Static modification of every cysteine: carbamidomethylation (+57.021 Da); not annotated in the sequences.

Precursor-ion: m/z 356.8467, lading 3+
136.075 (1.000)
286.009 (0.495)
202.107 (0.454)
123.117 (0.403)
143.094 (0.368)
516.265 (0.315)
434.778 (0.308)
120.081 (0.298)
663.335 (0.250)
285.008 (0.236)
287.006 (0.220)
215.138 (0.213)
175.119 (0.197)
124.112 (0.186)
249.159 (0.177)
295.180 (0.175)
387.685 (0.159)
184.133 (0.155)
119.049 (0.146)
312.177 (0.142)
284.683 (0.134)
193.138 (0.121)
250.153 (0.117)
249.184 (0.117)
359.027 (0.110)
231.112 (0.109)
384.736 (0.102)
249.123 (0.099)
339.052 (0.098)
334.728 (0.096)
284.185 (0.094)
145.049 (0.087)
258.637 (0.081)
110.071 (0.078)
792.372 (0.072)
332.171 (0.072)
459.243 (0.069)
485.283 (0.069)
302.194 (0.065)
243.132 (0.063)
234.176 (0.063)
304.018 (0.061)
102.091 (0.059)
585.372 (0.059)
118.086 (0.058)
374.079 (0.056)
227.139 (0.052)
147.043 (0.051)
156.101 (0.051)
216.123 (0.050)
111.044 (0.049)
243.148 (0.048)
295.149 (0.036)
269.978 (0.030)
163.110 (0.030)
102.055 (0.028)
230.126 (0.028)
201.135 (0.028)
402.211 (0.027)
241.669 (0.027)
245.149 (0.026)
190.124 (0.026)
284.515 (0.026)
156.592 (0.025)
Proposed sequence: YLEFGFHR
ID confidence: 99%
Mods: none
Calculated mass: 1067.5189 Da
Precursor error: -0.6 ppm
Intensity explained: 35%
Backbone bonds with an ion: 6 of 7
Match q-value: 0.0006
Source protein: Uncharacterized protein (DDB_G0267496, Q55GV6)
Location: 411-418
Peak identities:
136.075 (1.000) "imm Y"
286.009 (0.495) "?"
202.107 (0.454) "?"
123.117 (0.403) "?"
143.094 (0.368) "?"
516.265 (0.315) "y4"
434.778 (0.308) "?"
120.081 (0.298) "imm F"
663.335 (0.250) "y5"
285.008 (0.236) "?"
287.006 (0.220) "?"
215.138 (0.213) "?"
175.119 (0.197) "y1"
124.112 (0.186) "?"
249.159 (0.177) "a2"
295.180 (0.175) "?"
387.685 (0.159) "y6-H2O++"
184.133 (0.155) "?"
119.049 (0.146) "?"
312.177 (0.142) "y2"
284.683 (0.134) "?"
193.138 (0.121) "?"
250.153 (0.117) "?"
249.184 (0.117) "?"
359.027 (0.110) "?"
231.112 (0.109) "?"
384.736 (0.102) "?"
249.123 (0.099) "?"
339.052 (0.098) "?"
334.728 (0.096) "?"
284.185 (0.094) "?"
145.049 (0.087) "?"
258.637 (0.081) "y4++"
110.071 (0.078) "imm H"
792.372 (0.072) "y6"
332.171 (0.072) "y5++"
459.243 (0.069) "y3"
485.283 (0.069) "?"
302.194 (0.065) "?"
243.132 (0.063) "?"
234.176 (0.063) "?"
304.018 (0.061) "?"
102.091 (0.059) "?"
585.372 (0.059) "?"
118.086 (0.058) "?"
374.079 (0.056) "?"
227.139 (0.052) "?"
147.043 (0.051) "?"
156.101 (0.051) "?"
216.123 (0.050) "?"
111.044 (0.049) "?"
243.148 (0.048) "?"
295.149 (0.036) "y2-NH3"
269.978 (0.030) "?"
163.110 (0.030) "?"
102.055 (0.028) "imm E"
230.126 (0.028) "y3++"
201.135 (0.028) "?"
402.211 (0.027) "?"
241.669 (0.027) "?"
245.149 (0.026) "?"
190.124 (0.026) "?"
284.515 (0.026) "?"
156.592 (0.025) "y2++"

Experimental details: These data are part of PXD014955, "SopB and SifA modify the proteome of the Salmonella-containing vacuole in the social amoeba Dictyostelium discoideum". Organisms in this study: Dictyostelium discoideum and Salmonella enterica subsp. enterica serovar Typhimurium str. 14028S. The sample: fraction: gel slice 2. The enzyme used for digestion was trypsin. Setup: Q Exactive, HCD.